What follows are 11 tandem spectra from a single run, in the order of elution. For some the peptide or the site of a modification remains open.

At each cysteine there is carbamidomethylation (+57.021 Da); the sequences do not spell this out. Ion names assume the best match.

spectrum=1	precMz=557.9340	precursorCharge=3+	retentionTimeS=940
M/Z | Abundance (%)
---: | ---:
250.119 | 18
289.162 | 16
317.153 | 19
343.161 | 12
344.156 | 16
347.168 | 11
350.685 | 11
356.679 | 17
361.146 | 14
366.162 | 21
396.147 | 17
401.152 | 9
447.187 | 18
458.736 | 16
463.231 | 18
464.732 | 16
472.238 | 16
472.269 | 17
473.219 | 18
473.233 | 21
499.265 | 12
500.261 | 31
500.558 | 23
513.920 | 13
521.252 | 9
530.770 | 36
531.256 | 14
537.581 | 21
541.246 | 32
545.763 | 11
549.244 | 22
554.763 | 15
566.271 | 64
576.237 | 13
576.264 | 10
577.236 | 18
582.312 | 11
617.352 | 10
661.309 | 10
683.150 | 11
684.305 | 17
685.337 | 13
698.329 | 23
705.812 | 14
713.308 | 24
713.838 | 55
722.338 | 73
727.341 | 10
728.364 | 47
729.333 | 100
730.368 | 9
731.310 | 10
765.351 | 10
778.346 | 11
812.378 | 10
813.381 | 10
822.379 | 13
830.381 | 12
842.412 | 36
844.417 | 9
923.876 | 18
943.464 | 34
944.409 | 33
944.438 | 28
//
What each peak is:
289.16: y2 +NR
566.27: y4 +NY
729.33: y5 +Y
830.38: y6 +T
944.41: y7 +N
722.34: y11^2+
343.16: b3 +DLN
499.27: b4 +R
728.36: b6 +TQ
842.41: b7 +N
943.46: b8 +T
472.24: b8^2+
549.24: y4-NH3
812.38: y6-H2O
713.84: y11-NH3^2+
463.23: b8-H2O^2+
344.16: internal TQN
500.26: internal NRTQ
813.38: y6-H2O isotope
First choice: DLNRTQNTYNYNR
Match confidence: very strong, 99%

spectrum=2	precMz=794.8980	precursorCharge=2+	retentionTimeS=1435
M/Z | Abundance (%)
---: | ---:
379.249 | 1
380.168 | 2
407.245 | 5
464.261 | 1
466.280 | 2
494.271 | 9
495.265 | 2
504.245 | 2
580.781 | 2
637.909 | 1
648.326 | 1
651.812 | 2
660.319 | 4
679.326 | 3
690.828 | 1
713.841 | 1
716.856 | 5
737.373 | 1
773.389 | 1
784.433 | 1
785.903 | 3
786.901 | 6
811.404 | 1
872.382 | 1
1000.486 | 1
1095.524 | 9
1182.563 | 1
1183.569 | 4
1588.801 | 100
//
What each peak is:
679.33: y6
1095.52: y10
1182.56: y11 +S
660.32: y12^2+ +H
716.86: y13^2+ +L
407.25: b4
494.27: b5 +S
811.40: b8 +PGY
651.81: y12-NH3^2+
648.33: b13-H2O^2+
466.28: a5
785.90: precursor-H2O^2+
1588.80: precursor
504.25: internal PGYVS
First choice: VGLHSPGYVSNTTEK
Match confidence: strong, 90%

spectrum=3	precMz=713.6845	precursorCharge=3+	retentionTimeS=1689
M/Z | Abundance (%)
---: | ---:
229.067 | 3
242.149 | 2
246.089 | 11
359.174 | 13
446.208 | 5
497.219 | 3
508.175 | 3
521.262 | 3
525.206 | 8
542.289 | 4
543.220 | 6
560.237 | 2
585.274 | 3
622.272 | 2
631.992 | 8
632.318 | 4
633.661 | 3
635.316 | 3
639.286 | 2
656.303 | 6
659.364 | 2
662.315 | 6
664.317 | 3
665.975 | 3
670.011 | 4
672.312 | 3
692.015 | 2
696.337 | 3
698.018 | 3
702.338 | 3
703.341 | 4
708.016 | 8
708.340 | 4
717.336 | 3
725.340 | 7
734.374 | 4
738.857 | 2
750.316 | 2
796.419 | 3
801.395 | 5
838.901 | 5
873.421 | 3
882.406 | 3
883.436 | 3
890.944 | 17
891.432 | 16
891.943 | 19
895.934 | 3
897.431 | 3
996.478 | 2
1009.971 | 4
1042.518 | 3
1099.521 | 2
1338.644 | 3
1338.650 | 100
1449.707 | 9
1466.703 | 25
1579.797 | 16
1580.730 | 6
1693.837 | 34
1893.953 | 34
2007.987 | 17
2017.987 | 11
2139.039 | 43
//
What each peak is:
659.36: y5
796.42: y6 +H
521.26: y9^2+ +GST
1338.65: y12 +PAE
1466.70: y13 +Q
1579.80: y14 +L
1693.84: y15 +N
890.94: y16^2+ +S
1893.95: y17 +L
631.99: y17^3+
2007.99: y18 +N
246.09: b2 +MN
359.17: b3 +L
446.21: b4 +S
801.40: b7 +NLQ
725.34: y13-NH3^2+
838.90: y15-NH3^2+
229.07: b2-NH3
543.22: b5-NH3
656.30: b6-NH3
708.02: precursor-NH3^3+
2139.04: precursor
242.15: internal LQ
First choice: MNLSNLQPAEGSTHNQNKR
Match confidence: very strong, 99%

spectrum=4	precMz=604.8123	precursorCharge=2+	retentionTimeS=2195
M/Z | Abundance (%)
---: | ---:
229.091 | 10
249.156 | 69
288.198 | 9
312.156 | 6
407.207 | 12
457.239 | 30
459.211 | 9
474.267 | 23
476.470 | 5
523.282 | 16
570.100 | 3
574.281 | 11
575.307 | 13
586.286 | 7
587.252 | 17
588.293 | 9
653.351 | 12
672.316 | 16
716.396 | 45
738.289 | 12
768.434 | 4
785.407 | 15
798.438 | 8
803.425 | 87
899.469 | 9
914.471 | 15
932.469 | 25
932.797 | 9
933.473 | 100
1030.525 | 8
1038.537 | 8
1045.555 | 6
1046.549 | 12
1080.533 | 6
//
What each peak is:
474.27: y4
716.40: y6 +IE
803.43: y7 +S
932.47: y8 +E
1045.56: y9 +L
523.28: y9^2+
457.24: y4-NH3
586.29: y5-NH3
785.41: y7-H2O
459.21: internal ESIE
First choice: YLESIEVNNK
Match confidence: very strong, 99%

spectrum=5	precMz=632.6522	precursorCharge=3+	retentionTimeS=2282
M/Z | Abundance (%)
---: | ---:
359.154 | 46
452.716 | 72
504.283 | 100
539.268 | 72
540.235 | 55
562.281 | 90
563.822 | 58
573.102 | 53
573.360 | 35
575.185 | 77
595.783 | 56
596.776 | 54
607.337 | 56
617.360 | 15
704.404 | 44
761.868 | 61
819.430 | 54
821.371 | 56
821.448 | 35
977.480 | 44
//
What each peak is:
504.28: y5
617.36: y6 +L
704.40: y7 +S
First choice: GTIFLDEIGDMSLSAQAK
Match confidence: weak, 60%
Alternative assignments: another sequence or form [weak, 40%]

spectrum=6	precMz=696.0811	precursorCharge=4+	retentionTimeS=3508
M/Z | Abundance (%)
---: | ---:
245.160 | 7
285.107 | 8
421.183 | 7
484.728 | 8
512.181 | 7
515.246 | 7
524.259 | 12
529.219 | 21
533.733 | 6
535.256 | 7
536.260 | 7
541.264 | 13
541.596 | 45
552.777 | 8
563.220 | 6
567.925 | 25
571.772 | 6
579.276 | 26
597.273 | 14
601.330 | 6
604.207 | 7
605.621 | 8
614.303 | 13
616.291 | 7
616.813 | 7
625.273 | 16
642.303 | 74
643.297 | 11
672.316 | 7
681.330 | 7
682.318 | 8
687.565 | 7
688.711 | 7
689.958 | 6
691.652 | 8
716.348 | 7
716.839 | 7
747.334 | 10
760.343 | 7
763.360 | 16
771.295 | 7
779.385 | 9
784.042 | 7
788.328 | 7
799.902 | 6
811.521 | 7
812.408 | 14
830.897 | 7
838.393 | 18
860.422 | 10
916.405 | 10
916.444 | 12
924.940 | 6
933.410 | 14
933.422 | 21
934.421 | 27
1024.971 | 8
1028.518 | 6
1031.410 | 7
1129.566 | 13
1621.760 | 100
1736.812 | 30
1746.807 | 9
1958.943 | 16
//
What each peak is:
1028.52: y9
1129.57: y10 +T
681.33: y12^2+ +MT
1621.76: y14 +PY
541.26: y14^3+
579.28: y15^3+ +N
924.94: y16^2+ +L
529.22: b4
642.30: b5 +I
933.42: b7 +YQ
672.32: y12-H2O^2+
916.44: y16-NH3^2+
1958.94: y17-H2O
625.27: b5-NH3
788.33: b6-NH3
916.41: b7-NH3
614.30: a5
First choice: WNNNIYQLNPYMTTEANHNTSKK
Match confidence: strong, 90%

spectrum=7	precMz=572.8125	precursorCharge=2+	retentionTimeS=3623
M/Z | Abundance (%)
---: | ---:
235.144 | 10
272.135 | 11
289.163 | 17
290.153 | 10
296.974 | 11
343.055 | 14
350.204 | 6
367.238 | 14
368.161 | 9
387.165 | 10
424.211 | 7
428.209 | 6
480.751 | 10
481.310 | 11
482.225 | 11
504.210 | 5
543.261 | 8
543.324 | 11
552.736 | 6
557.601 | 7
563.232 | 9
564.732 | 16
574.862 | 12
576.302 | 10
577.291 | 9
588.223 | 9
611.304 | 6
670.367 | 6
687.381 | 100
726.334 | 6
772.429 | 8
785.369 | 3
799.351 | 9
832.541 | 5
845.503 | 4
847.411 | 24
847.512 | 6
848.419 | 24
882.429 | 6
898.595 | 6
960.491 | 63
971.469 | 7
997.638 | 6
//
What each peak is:
289.16: y2 +NR
687.38: y6
847.41: y7 +C
424.21: y7^2+
960.49: y8 +I
480.75: y8^2+
272.14: y2-NH3
387.17: y3-NH3
848.42: y7 isotope
First choice: AIICLGIDNR
Match confidence: strong, 90%

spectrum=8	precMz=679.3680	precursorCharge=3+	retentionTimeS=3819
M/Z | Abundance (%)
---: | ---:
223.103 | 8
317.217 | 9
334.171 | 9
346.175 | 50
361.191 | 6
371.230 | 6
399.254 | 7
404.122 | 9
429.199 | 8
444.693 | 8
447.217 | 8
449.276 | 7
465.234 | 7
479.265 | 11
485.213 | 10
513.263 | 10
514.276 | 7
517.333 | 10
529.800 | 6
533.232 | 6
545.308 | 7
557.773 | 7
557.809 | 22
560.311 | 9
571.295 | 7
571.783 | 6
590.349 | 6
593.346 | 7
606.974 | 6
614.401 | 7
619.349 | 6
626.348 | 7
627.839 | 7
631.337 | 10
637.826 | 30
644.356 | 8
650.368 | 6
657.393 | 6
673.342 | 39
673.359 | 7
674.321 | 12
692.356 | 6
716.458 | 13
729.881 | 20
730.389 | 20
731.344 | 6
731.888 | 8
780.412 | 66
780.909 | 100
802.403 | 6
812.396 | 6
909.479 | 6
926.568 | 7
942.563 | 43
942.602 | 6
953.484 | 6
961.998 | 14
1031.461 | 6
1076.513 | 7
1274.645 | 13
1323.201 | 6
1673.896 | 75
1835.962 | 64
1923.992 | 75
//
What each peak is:
317.22: y3 +VAK
517.33: y5 +SI
716.46: y7 +KA
942.56: y9 +PE
557.81: y11^2+ +GD
1274.65: y12 +C
637.83: y12^2+
673.34: y13^2+ +A
729.88: y14^2+ +I
780.41: y15^2+ +T
1835.96: y17 +YL
962.00: y18^2+ +S
909.48: y17-H2O^2+
953.48: y18-NH3^2+
346.18: b3-H2O
560.31: b5-H2O
1076.51: b10-H2O
673.36: precursor-H2O^3+
371.23: internal ASIV
404.12: internal ACGD
465.23: internal SYLT
626.35: internal PEKASI
730.39: y14^2+ isotope
780.91: y15^2+ isotope
First choice: LSYLTIACGDPEKASIVAK
Match confidence: very strong, 99%

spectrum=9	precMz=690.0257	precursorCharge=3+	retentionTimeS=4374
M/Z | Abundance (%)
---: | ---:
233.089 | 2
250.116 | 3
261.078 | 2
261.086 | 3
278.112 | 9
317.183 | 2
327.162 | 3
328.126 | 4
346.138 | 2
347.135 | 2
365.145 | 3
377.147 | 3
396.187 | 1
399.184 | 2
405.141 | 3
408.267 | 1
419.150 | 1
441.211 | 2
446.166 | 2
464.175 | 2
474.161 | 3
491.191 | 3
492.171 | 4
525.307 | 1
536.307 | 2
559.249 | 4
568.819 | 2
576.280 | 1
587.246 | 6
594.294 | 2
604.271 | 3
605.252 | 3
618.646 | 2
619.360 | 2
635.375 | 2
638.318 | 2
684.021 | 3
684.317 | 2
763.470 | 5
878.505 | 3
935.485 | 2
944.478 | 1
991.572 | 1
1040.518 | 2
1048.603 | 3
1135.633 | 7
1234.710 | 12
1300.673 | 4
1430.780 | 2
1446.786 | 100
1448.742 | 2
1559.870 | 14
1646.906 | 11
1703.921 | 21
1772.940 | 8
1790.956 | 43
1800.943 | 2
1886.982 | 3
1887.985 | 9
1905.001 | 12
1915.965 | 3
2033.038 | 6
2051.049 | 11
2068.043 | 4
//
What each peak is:
536.31: y4
635.38: y5 +V
763.47: y6 +K
878.51: y7 +D
991.57: y8 +L
1048.60: y9 +G
1135.63: y10 +S
1234.71: y11 +V
1446.79: y13 +PD
1559.87: y14 +I
1646.91: y15 +S
1703.92: y16 +G
1790.96: y17 +S
1905.00: y18 +N
278.11: b2 +YN
365.15: b3 +S
1772.94: y17-H2O
1886.98: y18-H2O
1887.99: y18-NH3
944.48: y18-NH3^2+
261.09: b2-NH3
347.14: b3-H2O
405.14: b4-NH3
491.19: b5-H2O
492.17: b5-NH3
604.27: b6-H2O
605.25: b6-NH3
250.12: a2
684.02: precursor-H2O^3+
346.14: internal NSGS
399.18: internal PDVS
First choice: YNSGSIPDVSGLDKVEFLK
Match confidence: very strong, 99%

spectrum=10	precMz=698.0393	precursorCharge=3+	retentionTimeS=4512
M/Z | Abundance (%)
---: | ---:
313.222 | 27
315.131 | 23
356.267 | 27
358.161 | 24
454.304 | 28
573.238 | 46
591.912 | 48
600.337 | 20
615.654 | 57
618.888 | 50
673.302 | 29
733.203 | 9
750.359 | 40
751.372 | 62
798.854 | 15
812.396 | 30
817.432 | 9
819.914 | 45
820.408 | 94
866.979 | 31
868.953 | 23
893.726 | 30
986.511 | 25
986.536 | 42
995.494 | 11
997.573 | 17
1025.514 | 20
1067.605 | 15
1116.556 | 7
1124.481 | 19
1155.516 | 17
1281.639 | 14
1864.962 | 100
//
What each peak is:
750.36: y6
1025.51: y8 +FQ
1281.64: y10 +KQ
819.91: y13^2+ +DEL
1864.96: y15 +LL
454.30: b5
1067.61: b10
358.16: internal LDE
First choice: AGVLLDELKQFQPDVYEK
Match confidence: strong, 90%

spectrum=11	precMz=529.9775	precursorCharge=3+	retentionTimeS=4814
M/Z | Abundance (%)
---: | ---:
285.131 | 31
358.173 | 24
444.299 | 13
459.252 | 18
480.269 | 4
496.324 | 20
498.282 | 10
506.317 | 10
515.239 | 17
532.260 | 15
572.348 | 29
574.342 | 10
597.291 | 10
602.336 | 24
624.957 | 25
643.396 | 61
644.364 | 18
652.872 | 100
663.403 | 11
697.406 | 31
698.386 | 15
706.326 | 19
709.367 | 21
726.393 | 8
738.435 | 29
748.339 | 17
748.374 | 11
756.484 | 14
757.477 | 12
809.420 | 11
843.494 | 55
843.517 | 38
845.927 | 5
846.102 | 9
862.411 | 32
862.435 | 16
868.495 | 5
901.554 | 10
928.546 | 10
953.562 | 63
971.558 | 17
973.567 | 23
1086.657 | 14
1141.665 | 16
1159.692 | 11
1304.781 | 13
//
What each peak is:
496.32: y4
643.40: y5 +F
756.48: y6 +L
843.52: y7 +S
971.56: y8 +Q
1141.67: y10 +GI
652.87: y11^2+ +Y
953.56: y8-H2O
644.36: y11-NH3^2+
First choice: IGIYGIQSLFHLVK
Match confidence: very strong, 99%

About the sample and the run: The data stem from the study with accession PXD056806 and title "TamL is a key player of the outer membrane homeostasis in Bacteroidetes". The sample analysed here came from Flavobacterium johnsoniae. The sample: medium: CYE medium. Protease for the digest: trypsin. Instrument | timsTOF Pro.